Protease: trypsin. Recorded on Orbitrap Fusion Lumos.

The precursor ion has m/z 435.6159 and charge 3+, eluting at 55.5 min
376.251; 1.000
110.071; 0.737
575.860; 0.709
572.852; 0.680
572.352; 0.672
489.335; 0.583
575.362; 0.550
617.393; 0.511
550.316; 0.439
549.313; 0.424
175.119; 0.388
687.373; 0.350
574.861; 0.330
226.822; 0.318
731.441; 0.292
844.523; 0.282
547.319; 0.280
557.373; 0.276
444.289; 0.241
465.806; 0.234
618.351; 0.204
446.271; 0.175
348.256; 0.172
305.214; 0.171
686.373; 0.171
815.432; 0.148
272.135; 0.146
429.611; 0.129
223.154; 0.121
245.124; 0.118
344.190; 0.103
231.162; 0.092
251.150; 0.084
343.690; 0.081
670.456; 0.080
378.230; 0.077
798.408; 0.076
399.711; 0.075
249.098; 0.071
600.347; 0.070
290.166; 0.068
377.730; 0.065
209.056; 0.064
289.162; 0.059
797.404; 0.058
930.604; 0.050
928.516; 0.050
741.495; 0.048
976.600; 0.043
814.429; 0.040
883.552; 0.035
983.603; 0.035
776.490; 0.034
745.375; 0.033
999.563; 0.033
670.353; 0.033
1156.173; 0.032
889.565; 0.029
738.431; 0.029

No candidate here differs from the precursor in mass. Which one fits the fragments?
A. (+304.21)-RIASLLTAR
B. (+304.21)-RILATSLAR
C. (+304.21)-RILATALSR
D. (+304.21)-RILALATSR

Result: C, (+304.21)-RILATALSR.

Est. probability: 99%
Assignments:
y1 175.119
y7 731.441
y8 844.523
y5 547.319
b2-NH3 557.373
b6++ 465.806
y6 618.351
y4 446.271
cleaved tag 305.214
precursor-H2O+++ 429.611
y2-NH3 245.124
b1++ 231.162
b3-NH3 670.456
y6-H2O 600.347
b6 930.604
b4-NH3 741.495
Likely co-fragmented peptide: (+304.21)-AIQHIFNR (3+), giving y2 289.162, b2 489.335, y4 549.313, b3 617.393, y5 686.373, y6 814.429